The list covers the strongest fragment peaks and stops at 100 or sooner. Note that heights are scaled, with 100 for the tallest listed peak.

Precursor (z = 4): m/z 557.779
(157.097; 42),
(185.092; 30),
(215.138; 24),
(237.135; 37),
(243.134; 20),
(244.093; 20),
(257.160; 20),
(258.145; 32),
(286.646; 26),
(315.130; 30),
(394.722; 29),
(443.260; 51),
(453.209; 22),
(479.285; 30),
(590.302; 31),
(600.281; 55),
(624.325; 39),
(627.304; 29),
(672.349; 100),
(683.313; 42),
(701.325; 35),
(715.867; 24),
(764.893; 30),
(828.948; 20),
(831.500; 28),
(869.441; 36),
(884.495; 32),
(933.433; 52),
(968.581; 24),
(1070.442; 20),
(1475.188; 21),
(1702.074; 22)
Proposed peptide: VHTDFTPSPYDHDSLKLQK (confidence 0.90)
Mods: none
Molecular formula: C100H150N26O32
Monoisotopic mass: 2227.0909 Da
Backbone bonds with an ion: 7 of 18
Protein: SAM and SH3 domain-containing protein 3 (Sash3, Q8K352)
Location: 180-198
Taxon: Mus musculus
Ions assigned:
237.14	b2
257.16	y2-H2O
258.15	y2-NH3
453.21	b4
600.28	b5
672.35	y11++
683.31	b6-H2O
701.33	b6
715.87	y12++
831.50	y7

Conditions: The material is from Mus musculus. The digestion used trypsin. Run on Orbitrap Exploris 480, fragmented with HCD.